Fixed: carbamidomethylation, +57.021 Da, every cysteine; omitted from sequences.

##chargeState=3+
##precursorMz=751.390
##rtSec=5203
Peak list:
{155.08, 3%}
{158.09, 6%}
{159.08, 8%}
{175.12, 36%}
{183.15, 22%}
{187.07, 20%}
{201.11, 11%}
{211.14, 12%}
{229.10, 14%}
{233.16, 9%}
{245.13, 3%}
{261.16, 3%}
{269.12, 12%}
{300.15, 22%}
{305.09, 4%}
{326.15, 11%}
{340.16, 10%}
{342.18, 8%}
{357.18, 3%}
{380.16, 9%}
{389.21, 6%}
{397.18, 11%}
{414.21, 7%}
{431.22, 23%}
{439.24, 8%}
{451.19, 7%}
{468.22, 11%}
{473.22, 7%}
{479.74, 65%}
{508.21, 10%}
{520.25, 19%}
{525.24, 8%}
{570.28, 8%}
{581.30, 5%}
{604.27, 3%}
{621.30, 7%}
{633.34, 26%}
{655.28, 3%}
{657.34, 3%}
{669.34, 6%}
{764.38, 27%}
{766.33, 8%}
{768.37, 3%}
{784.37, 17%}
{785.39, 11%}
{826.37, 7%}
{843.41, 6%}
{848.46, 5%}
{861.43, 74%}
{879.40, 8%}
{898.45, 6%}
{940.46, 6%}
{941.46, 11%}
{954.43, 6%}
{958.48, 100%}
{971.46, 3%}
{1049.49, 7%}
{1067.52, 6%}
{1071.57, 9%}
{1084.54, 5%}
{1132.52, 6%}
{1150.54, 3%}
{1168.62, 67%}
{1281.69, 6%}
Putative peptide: GELFGPGNAQLPLPPMLMVDR
Estimated probability: 99%
Molecular formula: C101H162N26O28S2 | Calculated monoisotopic mass: 2251.1493 Da | Share of listed intensity explained: 79%
Fragment ions:
m/z 175.12: y_1
m/z 389.21: y_3
m/z 520.25: y_4
m/z 633.34: y_5
m/z 764.38: y_6
m/z 861.43: y_7
m/z 431.22: y_7 2+
m/z 958.48: y_8
m/z 479.74: y_8 2+
m/z 1071.57: y_9
m/z 1168.62: y_10
m/z 187.07: b_2
m/z 300.15: b_3
m/z 971.46: b_10
m/z 1084.54: b_11
m/z 158.09: y_1-NH3
m/z 941.46: y_8-NH3
m/z 826.37: b_9-NH3
m/z 954.43: b_10-NH3
m/z 1067.52: b_11-NH3
m/z 159.08: a_2
m/z 155.08: int. GP
m/z 183.15: int. LP-CO
m/z 201.11: int. PM-CO
m/z 211.14: int. LP
m/z 229.10: int. PM
m/z 233.16: int. LF-CO
m/z 245.13: int. ML
m/z 261.16: int. LF
m/z 269.12: int. PGN
m/z 340.16: int. PGNA
m/z 342.18: int. PML
m/z 439.24: int. LPPM
m/z 468.22: int. PGNAQ
m/z 570.28: int. PPMLM
m/z 581.30: int. PGNAQL
m/z 669.34: int. PPMLMV

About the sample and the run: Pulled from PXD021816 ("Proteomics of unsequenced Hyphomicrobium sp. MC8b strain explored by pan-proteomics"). The origin of the sample is Hyphomicrobium sp. MC8b. The sample: strain: MC8b; material: cells; medium: mineral minimal medium; time: exponential phase; genome: PRJEB40967. Cleaved with trypsin. Mass spectrometer: Q Exactive HF.